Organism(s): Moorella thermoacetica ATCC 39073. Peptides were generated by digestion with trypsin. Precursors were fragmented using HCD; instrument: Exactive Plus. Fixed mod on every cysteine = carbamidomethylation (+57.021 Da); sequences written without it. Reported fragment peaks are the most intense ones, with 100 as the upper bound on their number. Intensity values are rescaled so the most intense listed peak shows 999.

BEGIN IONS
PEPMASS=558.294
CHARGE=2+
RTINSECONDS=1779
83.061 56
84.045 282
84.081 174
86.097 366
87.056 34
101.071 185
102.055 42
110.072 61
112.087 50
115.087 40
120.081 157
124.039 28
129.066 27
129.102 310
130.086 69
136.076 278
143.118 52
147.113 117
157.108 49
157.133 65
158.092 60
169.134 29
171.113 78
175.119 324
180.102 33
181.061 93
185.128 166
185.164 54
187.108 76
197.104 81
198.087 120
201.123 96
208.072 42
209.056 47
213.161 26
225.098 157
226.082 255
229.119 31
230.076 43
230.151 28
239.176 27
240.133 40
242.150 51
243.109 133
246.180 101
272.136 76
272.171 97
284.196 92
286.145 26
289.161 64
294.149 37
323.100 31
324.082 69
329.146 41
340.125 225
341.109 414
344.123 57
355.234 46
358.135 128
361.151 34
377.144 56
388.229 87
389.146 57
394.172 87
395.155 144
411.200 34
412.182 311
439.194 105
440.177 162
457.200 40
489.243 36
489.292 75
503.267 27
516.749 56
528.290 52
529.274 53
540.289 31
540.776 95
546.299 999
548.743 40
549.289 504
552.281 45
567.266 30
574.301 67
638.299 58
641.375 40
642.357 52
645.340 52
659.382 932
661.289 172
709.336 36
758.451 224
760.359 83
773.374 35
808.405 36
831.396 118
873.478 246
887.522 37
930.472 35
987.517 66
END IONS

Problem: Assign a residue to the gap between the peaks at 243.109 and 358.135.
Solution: Delta = 115.026; match: aspartate (D) (residue mass 115.027).

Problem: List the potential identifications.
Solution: QNDVLGTVNR
Match probability: 99%

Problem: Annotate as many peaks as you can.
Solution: 546.299 (y5) | 659.382 (y6) | 549.289 (prec-H2O++) | 341.109 (b3-NH3) | 86.097 (imm L/I) | 175.119 (y1) | 84.045 (imm Q-NH3) | 226.082 (b2-NH3) | 873.478 (y8) | 340.125 (b3-H2O) | 758.451 (y7) | 101.071 (a1) | 440.177 (b4-NH3) | 225.098 (b2-H2O) | 243.109 (b2) | 358.135 (b3) | 439.194 (b4-H2O) | 201.123 (internal-TV) | 388.229 (y3) | 171.113 (internal-LG) | 272.136 (y2-NH3) | 987.517 (y9) | 289.161 (y2) | 158.092 (y1-NH3) | 185.164 (internal-VL-CO) | 529.274 (y5-NH3) | 642.357 (y6-NH3) | 143.118 (internal-LG-CO) | 528.290 (y5-H2O) | 112.087 (imm R-NH3) | 157.108 (y1-H2O) | 552.281 (b5-H2O) | 230.076 (internal-ND) | 329.146 (internal-NDV) | 457.200 (b4) | 641.375 (y6-H2O) | 87.056 (imm N) | 213.161 (internal-VL)